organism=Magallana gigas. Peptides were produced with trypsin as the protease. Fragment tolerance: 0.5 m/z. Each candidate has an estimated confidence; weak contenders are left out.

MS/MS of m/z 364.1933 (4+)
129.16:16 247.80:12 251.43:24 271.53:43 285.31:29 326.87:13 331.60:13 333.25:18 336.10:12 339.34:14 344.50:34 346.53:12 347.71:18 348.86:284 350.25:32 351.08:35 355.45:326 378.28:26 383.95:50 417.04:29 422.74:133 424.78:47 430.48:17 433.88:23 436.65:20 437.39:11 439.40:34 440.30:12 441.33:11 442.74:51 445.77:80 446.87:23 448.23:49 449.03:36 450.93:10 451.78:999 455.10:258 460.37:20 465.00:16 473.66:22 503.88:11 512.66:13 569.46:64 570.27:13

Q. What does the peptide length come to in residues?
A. 12 amino acid residues.

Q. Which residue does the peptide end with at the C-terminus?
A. The residue is lysine (K).

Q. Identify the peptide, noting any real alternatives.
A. TSKLEETFNKEK [99%]

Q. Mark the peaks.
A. 383.95 -> y6++, 448.23 -> y7++, 569.46 -> y9++, 422.74 -> y10+++, 451.78 -> y11+++, 445.77 -> y11-H2O+++

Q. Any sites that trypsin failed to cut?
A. Yes: after K3 and K10 (2 in all).